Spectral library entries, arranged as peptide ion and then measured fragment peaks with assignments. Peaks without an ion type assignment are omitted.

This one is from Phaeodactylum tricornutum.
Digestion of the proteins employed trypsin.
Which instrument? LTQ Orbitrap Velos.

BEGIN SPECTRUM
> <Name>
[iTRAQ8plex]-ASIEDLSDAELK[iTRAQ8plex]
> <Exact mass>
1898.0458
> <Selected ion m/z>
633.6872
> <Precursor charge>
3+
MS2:
102.055; 7 (immonium E)
187.070; 5 (int DA)
201.086; 8 (int AE)
201.122; 9 (int SI)
203.065; 6 (int SD)
245.077; 7 (int ED)
282.700; 5 (y2(2+))
305.209; 13 (cleaved tag)
358.155; 4 (int IED)
376.245; 24 (b1)
445.192; 5 (int SIED)
445.269; 5 (b2-18)
451.313; 73 (y1)
463.278; 19 (b2)
558.351; 8 (b3-18)
564.397; 50 (y2)
576.361; 25 (b3)
675.425; 5 (y3-18)
693.436; 14 (y3)
705.401; 20 (b4)
764.476; 13 (y4)
820.429; 100 (b5)
879.506; 12 (y5)
933.505; 12 (b6)
966.536; 9 (y6)
1020.548; 6 (b7)
1135.568; 17 (b8)
1206.606; 6 (b9)
1335.672; 9 (b10)
END SPECTRUM
Estimated confidence: 99%

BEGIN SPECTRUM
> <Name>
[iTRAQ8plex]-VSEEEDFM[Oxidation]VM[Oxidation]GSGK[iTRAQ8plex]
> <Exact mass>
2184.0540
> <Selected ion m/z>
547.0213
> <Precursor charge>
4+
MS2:
102.055; 53 (immonium E)
305.210; 55 (cleaved tag)
404.279; 100 (b1)
410.138; 12 (int DFM[Oxidation])
451.317; 54 (y1)
473.298; 30 (b2-18)
491.314; 22 (b2)
508.337; 59 (y2)
595.366; 23 (y3)
620.351; 42 (b3)
652.390; 68 (y4)
735.424; 12 (y5-64)
799.419; 28 (y5)
END SPECTRUM
Estimated confidence: 99%

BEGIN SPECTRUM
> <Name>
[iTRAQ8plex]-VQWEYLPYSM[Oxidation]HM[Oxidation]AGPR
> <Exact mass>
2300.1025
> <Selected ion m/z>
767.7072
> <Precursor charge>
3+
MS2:
102.055; 9 (immonium E)
136.076; 85 (immonium Y)
159.092; 26 (immonium W)
175.119; 4 (y1)
233.128; 16 (int PY-28)
261.123; 6 (int PY)
305.209; 6 (cleaved tag)
316.128; 11 (int WE)
329.194; 5 (y3)
348.154; 4 (int PYS)
376.287; 3 (a1)
400.230; 12 (y4)
404.278; 38 (b1)
427.701; 5 (y8-64(2+))
444.187; 5 (int QWE)
459.698; 5 (y8(2+))
479.193; 4 (int WEY)
483.268; 6 (y5-64)
504.343; 4 (a2)
532.336; 62 (b2)
547.262; 5 (y5)
557.758; 33 (y10-64(2+))
589.758; 22 (y10(2+))
620.323; 8 (y6-64)
684.325; 10 (y6)
690.422; 5 (a3)
718.411; 35 (b3)
819.470; 5 (a4)
847.458; 100 (b4)
854.391; 19 (y8-64)
918.389; 8 (y8)
982.524; 11 (a5)
1010.522; 77 (b5)
1017.456; 10 (y9-64)
1081.454; 4 (y9)
1114.510; 73 (y10-64)
1123.606; 29 (b6)
1178.510; 33 (y10)
1227.593; 6 (y11-64)
1228.587; 7 (y11-64 iso1)
END SPECTRUM
Estimated confidence: 99%

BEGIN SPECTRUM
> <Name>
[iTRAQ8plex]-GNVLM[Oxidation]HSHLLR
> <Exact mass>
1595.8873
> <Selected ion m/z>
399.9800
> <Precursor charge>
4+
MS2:
110.071; 13 (immonium H)
175.119; 16 (y1)
288.203; 9 (y2)
341.523; 7 (y8(3+))
362.231; 51 (b1)
372.717; 7 (y6-18(2+))
381.723; 34 (y6(2+))
395.722; 26 (prec-17(4+))
395.973; 17 (prec-17(4+) iso1)
423.241; 33 (y7-64(2+))
446.234; 6 (y7-18(2+))
448.280; 8 (a2)
455.240; 75 (y7(2+))
476.274; 100 (b2)
479.783; 34 (y8-64(2+))
511.783; 80 (y8(2+))
529.316; 6 (y9-64(2+))
538.347; 12 (y4)
558.318; 9 (b3-17)
561.311; 14 (y9(2+))
575.342; 20 (b3)
618.340; 8 (y10(2+))
625.379; 28 (y5)
646.848; 16 (b9-17(2+))
762.437; 23 (y6)
845.477; 5 (y7-64)
END SPECTRUM
Estimated confidence: 99%

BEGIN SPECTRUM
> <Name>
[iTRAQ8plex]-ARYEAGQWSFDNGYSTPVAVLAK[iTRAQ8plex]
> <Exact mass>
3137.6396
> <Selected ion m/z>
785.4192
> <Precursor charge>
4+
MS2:
136.076; 31 (immonium Y)
169.134; 17 (int PV-28)
197.129; 16 (int PV)
268.166; 27 (int PVA)
305.210; 9 (cleaved tag)
367.235; 8 (int PVAV)
451.315; 61 (y1)
501.335; 24 (y7(2+))
522.352; 100 (y2)
540.790; 10 (b7(2+))
633.831; 15 (b8(2+))
635.436; 66 (y3)
677.343; 16 (b9(2+))
734.507; 28 (y4)
750.875; 10 (b10(2+))
805.542; 25 (y5)
808.391; 23 (b11(2+))
865.410; 12 (b12(2+))
865.913; 14 (b12(2+) iso1)
893.925; 57 (b13(2+))
975.456; 33 (b14(2+))
1001.664; 37 (y7)
1009.968; 23 (b15-18(2+))
1018.973; 19 (b15(2+))
1060.488; 44 (b16-18(2+))
1069.494; 40 (b16(2+))
1167.561; 8 (b18(2+))
1203.073; 23 (b19(2+))
1252.595; 8 (b20(2+))
END SPECTRUM
Estimated confidence: 99%